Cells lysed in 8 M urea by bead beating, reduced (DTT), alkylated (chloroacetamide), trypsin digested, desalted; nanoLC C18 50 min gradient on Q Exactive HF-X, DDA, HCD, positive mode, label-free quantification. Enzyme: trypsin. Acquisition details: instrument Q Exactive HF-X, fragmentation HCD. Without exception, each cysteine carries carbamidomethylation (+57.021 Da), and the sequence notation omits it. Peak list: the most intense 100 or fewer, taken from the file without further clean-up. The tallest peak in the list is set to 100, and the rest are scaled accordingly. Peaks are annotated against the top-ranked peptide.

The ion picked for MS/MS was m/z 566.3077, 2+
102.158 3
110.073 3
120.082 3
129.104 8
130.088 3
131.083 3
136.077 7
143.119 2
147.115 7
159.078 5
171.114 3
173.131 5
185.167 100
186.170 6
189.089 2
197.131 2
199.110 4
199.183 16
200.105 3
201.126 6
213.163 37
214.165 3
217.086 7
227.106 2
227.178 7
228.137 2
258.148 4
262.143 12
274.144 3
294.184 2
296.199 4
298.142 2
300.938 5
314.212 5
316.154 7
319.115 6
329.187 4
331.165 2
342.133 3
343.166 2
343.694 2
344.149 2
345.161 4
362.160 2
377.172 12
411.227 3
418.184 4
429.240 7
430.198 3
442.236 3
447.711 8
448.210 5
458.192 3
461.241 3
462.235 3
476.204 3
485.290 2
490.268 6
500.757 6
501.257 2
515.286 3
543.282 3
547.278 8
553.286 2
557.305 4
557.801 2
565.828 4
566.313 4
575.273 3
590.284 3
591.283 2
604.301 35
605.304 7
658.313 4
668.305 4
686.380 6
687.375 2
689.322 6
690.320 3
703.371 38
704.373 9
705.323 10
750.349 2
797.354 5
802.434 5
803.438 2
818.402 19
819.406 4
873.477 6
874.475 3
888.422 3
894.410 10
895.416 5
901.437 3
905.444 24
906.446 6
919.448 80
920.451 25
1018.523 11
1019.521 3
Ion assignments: 905.444 -> y8, 818.402 -> y7, 199.183 -> a2, 1018.523 -> y9, 705.323 -> y6, 227.178 -> b2, 500.757 -> y9-18(2+), 906.446 -> y8+i, 314.212 -> b3, 819.406 -> y7+i, 557.305 -> prec-18(2+), 566.313 -> prec(2+), 296.199 -> b3-18, 1019.521 -> y9+i, 462.235 -> y4, 888.422 -> y8-17, 557.801 -> prec-18(2+)+i, 501.257 -> y9-18(2+)+i
Proposed sequence: ILSINEETGR (0.90)
Modified residues: none | Formula: C47H82N14O18 | Calculated mass: 1130.5932 Da | Mass error: +6.8 ppm | Bonds covered: 5 of 9 | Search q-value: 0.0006 | Source protein: 30S ribosomal protein S1 (rpsA, A0AAW9K3U8) | Protein's organism: Carnobacterium maltaromaticum | Stretches of unproven order: N5-E6, E7-R10
Further peaks fit a co-eluting peptide: SHHNVGGLPEDMQFK [z=3] - 147.115 -> y1, 294.184 -> y2, 362.160 -> b3, 476.204 -> b4, 553.286 -> y4, 575.273 -> b5, 689.322 -> b7, 797.354 -> y6, 894.410 -> y7